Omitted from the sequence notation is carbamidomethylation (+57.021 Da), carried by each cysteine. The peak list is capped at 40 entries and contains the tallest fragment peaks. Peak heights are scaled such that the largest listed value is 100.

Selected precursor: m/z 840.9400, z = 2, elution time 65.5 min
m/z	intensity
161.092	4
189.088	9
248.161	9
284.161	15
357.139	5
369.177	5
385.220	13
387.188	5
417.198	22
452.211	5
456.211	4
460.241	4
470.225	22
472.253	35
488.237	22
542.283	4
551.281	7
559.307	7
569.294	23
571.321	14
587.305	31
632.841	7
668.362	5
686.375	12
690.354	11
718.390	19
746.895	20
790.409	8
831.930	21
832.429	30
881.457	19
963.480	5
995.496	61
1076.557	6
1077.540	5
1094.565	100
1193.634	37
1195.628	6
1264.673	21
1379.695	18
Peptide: TSLDAVVNYFVSHTK
Confidence: probable
Modified residues: none; Error: +8.1 ppm; Protein match: Signal-transducing adaptor protein 2 (STAP2, Q9UGK3); Residues: 224-238; Species: Homo sapiens; Precursor neutral mass: 1679.865 Da
Ions assigned: 248.16 y2, 385.22 y3, 472.25 y4, 571.32 y5, 718.39 y6, 881.46 y7, 995.50 y8, 1094.57 y9, 1193.63 y10, 1264.67 y11, 632.84 y11^2, 1379.70 y12, 690.35 y12^2, 746.90 y13^2, 790.41 y14^2, 189.09 b2, 417.20 b4, 488.24 b5, 587.31 b6, 686.38 b7, 963.48 b9, 1076.56 y9-H2O, 1077.54 y9-NH3, 284.16 b3-H2O, 470.23 b5-H2O, 569.29 b6-H2O, 668.36 b7-H2O, 161.09 a2, 460.24 a5, 559.31 a6, 831.93 parent-H2O^2, 832.43 parent-NH3^2, 387.19 int SLDA

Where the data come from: Source species: Homo sapiens. Fragmented using HCD.